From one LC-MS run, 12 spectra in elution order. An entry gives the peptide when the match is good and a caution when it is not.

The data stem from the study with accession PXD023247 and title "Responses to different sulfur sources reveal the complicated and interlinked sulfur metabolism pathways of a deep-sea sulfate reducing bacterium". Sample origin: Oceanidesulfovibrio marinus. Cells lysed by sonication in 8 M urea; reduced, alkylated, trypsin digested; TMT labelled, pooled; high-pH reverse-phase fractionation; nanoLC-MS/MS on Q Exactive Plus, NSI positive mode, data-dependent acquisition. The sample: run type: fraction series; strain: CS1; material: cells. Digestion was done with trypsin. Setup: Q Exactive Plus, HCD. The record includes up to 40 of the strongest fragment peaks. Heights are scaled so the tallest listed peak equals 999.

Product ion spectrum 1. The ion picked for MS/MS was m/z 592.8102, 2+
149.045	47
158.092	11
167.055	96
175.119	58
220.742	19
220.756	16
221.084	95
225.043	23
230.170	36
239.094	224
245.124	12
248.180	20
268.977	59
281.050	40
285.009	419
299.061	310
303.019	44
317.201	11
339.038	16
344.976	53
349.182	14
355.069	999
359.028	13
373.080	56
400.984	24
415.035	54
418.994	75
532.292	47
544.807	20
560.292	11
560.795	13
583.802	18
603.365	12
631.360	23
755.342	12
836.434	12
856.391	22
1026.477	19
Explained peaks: 175.119 y1, 349.182 y3, 317.201 b1, 836.434 b6, 158.092 y1-NH3, 245.124 y2-NH3, 583.802 prec-H2O 2+, 230.170 cleaved tag
Likeliest peptide: [+229.1629]-SAVGYESSR - 90%
Precursor neutral mass: 1183.606 Da

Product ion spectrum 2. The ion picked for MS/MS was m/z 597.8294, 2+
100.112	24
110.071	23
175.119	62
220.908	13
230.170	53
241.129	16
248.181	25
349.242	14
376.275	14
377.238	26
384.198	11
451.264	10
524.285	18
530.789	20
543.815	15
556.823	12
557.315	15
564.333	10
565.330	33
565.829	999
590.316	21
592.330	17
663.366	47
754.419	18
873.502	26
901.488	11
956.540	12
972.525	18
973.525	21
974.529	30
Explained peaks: 175.119 y1, 377.238 b1, 592.330 b3, 663.366 b4, 873.502 b6, 754.419 y7-CH4SO, 956.540 b7-CH4SO, 349.242 a1, 564.333 a3, 565.829 prec-CH4SO 2+, 230.170 cleaved tag
Likeliest peptide: [+229.1629]-FTNAPLM[+15.9949]R - 90%
Precursor neutral mass: 1193.644 Da

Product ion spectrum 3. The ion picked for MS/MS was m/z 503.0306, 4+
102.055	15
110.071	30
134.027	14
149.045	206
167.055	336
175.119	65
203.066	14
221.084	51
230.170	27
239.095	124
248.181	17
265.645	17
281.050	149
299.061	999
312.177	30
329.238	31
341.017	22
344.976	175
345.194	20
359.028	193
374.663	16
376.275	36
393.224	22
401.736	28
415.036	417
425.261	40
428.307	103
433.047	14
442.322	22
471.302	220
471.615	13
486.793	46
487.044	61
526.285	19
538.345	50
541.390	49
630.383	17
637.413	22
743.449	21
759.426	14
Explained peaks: 175.119 y1, 312.177 y2, 425.261 y3, 538.345 y4, 637.413 y5, 526.285 y9 2+, 329.238 b1, 428.307 b2, 541.390 b3, 743.449 b5, 110.071 Imm-H, 230.170 cleaved tag
Likeliest peptide: [+229.1629]-VVISDSQGDNQVIIHR - 90%
Precursor neutral mass: 2008.093 Da

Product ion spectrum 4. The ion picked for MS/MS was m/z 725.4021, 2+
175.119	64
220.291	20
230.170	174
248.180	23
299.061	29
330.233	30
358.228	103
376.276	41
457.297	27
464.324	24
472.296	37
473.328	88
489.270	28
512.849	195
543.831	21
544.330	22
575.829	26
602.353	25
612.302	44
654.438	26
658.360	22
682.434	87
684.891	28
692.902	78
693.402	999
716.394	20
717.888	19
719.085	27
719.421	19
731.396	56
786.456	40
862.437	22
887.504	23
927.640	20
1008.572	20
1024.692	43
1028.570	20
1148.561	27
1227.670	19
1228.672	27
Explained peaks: 175.119 y1, 358.228 b1, 457.297 b2, 544.330 b3, 786.456 b5, 887.504 b6, 1028.570 y9-CH4SO, 330.233 a1, 693.402 prec-CH4SO 2+, 716.394 prec-H2O 2+, 230.170 cleaved tag
Likeliest peptide: [+229.1629]-QVSLETLM[+15.9949]QR - 90%
Precursor neutral mass: 1448.790 Da
Apparently also in the isolation window: [+229.1629]-QMIEMQGTPPK[+229.1629]PK[+229.1629]/3 at m/z 724.76, with 376.276 y1, 473.328 y2, 489.270 b2, 602.353 b3, 731.396 b4, 862.437 b5, 927.640 y4, 1024.692 y5, 1148.561 b8

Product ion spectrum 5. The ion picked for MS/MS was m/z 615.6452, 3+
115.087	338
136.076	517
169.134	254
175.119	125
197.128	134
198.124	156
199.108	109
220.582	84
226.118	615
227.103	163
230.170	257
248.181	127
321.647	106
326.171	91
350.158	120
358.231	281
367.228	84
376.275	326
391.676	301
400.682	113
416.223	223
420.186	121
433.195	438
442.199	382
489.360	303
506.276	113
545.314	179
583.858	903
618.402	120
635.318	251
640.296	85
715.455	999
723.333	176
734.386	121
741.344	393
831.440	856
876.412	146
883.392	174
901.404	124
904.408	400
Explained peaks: 175.119 y1, 506.276 y4, 635.318 y5, 734.386 y6, 831.440 y7, 416.223 y7 2+, 367.228 b1, 321.647 b3 2+, 350.158 b4 2+, 400.682 b5 2+, 901.404 b6, 391.676 b5-H2O 2+, 883.392 b6-H2O, 442.199 b6-H2O 2+, 326.171 int PVE, 230.170 cleaved tag
Likeliest peptide: [+229.1629]-HC[+57.0215]DGTTIPVEISMR - 99%
Precursor neutral mass: 1843.914 Da
Apparently also in the isolation window: [+229.1629]-YC[+57.0215]STYPQPELK[+229.1629]/3 at m/z 615.33, with 376.275 y1, 489.360 y2, 618.402 y3, 640.296 b3, 715.455 y4, 741.344 b4, 904.408 b5

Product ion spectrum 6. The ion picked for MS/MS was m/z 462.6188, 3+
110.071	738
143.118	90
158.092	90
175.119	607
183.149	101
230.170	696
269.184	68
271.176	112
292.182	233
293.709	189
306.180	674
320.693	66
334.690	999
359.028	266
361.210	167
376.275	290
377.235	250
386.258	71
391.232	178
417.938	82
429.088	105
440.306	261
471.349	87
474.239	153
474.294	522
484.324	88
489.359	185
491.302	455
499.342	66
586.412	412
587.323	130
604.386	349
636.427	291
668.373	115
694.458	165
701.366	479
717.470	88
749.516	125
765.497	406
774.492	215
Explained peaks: 376.275 y1, 489.359 y2, 586.412 y3, 293.709 y3 2+, 474.239 b2, 587.323 b3, 701.366 b4, 471.349 y2-H2O, 230.170 cleaved tag
Likeliest peptide: [+229.1629]-EDLNVPLK[+229.1629] - 99%
Precursor neutral mass: 1384.835 Da

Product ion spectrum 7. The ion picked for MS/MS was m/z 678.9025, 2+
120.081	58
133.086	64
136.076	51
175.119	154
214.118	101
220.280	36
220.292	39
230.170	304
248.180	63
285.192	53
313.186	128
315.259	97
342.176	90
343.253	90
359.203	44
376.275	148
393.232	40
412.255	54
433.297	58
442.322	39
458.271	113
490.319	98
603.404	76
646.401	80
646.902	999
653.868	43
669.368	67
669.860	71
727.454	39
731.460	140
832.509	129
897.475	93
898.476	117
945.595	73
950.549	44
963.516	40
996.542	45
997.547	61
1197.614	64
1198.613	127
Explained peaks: 376.275 y1, 343.253 b1, 950.549 y7-CH4SO, 996.542 y7-H2O, 963.516 b7-H2O, 315.259 a1, 646.902 prec-CH4SO 2+, 120.081 Imm-F, 230.170 cleaved tag
Likeliest peptide: [+229.1629]-IM[+15.9949]LGSFSK[+229.1629] - 45% / [+229.1629]-LQM[+15.9949]LYSK[+229.1629] - 40% / something unlisted - 15%
Precursor neutral mass: 1355.790 Da

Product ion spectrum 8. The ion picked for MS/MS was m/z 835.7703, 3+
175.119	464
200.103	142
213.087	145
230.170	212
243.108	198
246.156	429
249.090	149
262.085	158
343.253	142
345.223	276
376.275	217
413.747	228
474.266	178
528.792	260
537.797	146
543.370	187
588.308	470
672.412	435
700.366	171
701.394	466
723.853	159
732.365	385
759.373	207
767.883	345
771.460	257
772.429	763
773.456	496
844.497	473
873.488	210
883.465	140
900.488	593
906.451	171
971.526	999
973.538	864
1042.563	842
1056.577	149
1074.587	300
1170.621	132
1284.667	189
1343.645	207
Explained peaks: 175.119 y1, 246.156 y2, 345.223 y3, 474.266 y4, 588.308 y5, 701.394 y6, 772.429 y7, 900.488 y8, 971.526 y9, 1042.563 y10, 1170.621 y11, 1284.667 y12, 343.253 b1, 543.370 b3, 672.412 b4, 773.456 b5, 844.497 b6, 973.538 b7, 1074.587 b8, 883.465 y8-NH3, 1056.577 b8-H2O, 200.103 int QA, 243.108 int NQ, 249.090 int TM[+15.9949], 262.085 int M[+15.9949]N, 230.170 cleaved tag
Likeliest peptide: [+229.1629]-ISIETAETM[+15.9949]NQAAQALNEVAR - 99%
Precursor neutral mass: 2504.289 Da

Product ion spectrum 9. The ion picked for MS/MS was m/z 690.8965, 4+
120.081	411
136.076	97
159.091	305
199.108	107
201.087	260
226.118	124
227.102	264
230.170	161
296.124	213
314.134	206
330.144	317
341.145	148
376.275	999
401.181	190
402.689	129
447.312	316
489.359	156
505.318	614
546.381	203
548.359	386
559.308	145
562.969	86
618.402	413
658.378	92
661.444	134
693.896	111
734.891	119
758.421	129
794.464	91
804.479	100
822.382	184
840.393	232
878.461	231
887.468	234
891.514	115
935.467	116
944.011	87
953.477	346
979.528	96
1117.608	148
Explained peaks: 376.275 y1, 447.312 y2, 548.359 y3, 661.444 y4, 658.378 b7 2+, 693.896 b8 2+, 758.421 b9 2+, 887.468 b12 2+, 944.011 b13 2+, 979.528 b14 2+, 878.461 b12-H2O 2+, 230.170 cleaved tag
Likeliest peptide: [+229.1629]-EELDK[+229.1629]ELAENGSIAAALTAK[+229.1629] - 99%
Precursor neutral mass: 2759.557 Da
Apparently also in the isolation window: [+229.1629]-DGSYTSLPESWLEK[+229.1629]/3 at m/z 690.70, with 505.318 y2, 618.402 y3, 804.479 y4, 840.393 b6, 891.514 y5, 953.477 b7, 1117.608 y7

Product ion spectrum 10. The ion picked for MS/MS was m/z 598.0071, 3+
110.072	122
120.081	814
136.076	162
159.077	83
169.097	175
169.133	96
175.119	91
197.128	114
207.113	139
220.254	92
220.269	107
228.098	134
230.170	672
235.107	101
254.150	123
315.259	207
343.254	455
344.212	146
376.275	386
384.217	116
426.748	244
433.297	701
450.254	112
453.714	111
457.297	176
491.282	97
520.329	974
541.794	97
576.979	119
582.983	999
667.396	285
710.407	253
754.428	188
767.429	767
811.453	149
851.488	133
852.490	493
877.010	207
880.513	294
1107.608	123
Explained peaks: 376.275 y1, 433.297 y2, 520.329 y3, 667.396 y4, 754.428 y5, 811.453 y6, 450.254 b2, 710.407 b4, 767.429 b5, 880.513 b6, 1107.608 b9-H2O, 159.077 int TG, 207.113 int SF-CO, 235.107 int SF, 120.081 Imm-F, 136.076 Imm-Y, 230.170 cleaved tag
Likeliest peptide: [+229.1629]-GYFIGLTGSFSGK[+229.1629] - 99%
Precursor neutral mass: 1790.999 Da

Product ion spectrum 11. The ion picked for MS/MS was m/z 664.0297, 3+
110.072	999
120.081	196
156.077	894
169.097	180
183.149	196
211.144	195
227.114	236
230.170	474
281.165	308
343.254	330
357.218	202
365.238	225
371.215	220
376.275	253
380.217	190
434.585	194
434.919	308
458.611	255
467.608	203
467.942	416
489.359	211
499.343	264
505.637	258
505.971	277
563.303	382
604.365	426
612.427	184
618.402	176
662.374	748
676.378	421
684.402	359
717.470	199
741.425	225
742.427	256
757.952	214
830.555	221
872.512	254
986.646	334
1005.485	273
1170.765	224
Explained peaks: 1005.485 y9, 563.303 b3, 662.374 b4, 872.512 b6, 357.218 y3-H2O, 741.425 b5-H2O, 230.170 cleaved tag
Likeliest peptide: [+229.1629]-TTMVPLLTDDDIATVR - 90%
Precursor neutral mass: 1989.067 Da
Apparently also in the isolation window: [+229.1629]-IGVIVELK[+229.1629]/2 at m/z 664.95, with 376.275 y1, 489.359 y2, 499.343 b3, 612.427 b4, 618.402 y3, 717.470 y4, 830.555 y5, 986.646 y7

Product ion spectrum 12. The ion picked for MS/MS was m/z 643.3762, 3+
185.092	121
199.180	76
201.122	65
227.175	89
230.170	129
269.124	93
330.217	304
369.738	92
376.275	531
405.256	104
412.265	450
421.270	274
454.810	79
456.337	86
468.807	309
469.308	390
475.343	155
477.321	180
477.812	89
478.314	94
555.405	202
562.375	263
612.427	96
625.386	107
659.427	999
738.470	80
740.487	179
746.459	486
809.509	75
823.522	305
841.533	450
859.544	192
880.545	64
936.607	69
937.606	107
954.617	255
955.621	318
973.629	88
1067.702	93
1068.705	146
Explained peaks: 376.275 y1, 477.321 y2, 625.386 b4, 738.470 b5, 809.509 b6, 880.545 b7, 230.170 cleaved tag
Likeliest peptide: [+229.1629]-NLPALAALDDDLTK[+229.1629] - 90%
Precursor neutral mass: 1927.107 Da